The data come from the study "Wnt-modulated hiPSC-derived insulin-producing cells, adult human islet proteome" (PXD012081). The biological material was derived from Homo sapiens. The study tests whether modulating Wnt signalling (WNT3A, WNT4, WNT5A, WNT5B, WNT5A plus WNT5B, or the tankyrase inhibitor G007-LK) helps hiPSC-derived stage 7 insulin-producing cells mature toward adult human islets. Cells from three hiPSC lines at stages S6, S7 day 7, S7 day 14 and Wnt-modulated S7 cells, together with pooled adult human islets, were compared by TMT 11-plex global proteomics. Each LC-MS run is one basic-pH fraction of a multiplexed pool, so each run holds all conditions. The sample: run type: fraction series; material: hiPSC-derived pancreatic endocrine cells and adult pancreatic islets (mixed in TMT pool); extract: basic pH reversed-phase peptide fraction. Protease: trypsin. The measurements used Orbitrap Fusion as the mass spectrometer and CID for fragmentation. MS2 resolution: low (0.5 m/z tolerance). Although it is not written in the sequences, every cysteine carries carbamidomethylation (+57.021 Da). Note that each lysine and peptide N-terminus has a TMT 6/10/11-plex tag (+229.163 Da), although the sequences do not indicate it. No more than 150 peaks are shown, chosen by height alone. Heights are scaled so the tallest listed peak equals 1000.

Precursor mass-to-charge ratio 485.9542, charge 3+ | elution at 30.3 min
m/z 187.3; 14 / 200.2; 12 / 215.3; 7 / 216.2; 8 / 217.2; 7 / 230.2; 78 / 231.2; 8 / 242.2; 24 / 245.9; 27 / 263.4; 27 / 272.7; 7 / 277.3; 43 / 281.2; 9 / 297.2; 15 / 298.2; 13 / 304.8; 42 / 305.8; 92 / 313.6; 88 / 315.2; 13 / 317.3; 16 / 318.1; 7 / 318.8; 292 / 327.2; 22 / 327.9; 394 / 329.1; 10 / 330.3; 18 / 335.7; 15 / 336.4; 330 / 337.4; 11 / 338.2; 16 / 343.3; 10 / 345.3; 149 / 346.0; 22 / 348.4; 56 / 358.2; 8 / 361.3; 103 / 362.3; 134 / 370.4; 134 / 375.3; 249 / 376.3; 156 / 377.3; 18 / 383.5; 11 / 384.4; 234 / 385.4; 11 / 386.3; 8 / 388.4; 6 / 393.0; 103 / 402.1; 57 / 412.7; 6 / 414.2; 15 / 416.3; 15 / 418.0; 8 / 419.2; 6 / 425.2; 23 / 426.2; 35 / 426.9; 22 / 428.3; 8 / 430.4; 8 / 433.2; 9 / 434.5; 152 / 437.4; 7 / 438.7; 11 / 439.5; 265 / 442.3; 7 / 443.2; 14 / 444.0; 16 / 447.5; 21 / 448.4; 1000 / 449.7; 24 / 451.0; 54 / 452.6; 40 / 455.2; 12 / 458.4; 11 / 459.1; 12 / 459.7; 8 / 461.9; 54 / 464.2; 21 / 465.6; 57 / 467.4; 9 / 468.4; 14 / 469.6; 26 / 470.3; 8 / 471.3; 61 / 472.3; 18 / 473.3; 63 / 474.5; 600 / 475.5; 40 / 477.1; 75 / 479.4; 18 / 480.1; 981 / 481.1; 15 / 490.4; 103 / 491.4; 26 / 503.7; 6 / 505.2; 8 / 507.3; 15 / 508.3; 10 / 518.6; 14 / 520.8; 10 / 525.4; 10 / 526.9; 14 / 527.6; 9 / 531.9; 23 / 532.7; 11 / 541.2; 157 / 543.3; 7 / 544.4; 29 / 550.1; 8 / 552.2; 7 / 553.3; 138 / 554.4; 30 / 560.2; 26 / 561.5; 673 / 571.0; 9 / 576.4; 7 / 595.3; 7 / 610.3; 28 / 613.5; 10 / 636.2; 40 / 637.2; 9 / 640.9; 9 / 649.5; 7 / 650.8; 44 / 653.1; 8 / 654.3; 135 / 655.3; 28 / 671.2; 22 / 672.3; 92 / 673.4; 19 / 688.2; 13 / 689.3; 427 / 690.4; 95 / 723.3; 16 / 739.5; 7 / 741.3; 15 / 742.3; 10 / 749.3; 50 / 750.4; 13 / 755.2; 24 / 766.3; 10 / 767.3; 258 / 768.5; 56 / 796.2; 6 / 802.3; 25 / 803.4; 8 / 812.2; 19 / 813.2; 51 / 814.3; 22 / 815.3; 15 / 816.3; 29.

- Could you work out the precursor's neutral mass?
  The value is 1454.841 Da, the product of (m/z − 1.00728) and 3.

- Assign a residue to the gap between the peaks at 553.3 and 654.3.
  Observed difference: 101.0. Matching residue: threonine (T). Residue mass: 101.0.

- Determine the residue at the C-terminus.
  Residue: lysine (K).

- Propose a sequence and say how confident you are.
    WHTLQANK (confident)

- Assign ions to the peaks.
  448.4 is b5^2 | 480.1 is precursor-18^3 | 561.5 is y3 | 689.3 is y4 | 327.9 is b3^2 | 439.5 is b5-18^2 | 767.3 is b4 | 375.3 is b4-18^2 | 384.4 is b4^2 | 541.2 is b7^2 | 345.3 is y4^2 | 553.3 is b2 | 654.3 is b3 | 490.4 is y2 | 690.4 is y4+i | 768.5 is b4+i | 554.4 is b2+i | 655.3 is b3+i | 491.4 is y2+i

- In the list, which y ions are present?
  y2, y3 and y4.

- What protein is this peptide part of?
  Laminin subunit alpha-1 (LAMA1, P25391), residues 2977 to 2984.

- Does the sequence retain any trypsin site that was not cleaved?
  There are none.

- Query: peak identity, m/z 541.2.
  Ion b7^2 is the peak at m/z 541.2: the first 7 residues (WHTLQAN), charge 2+.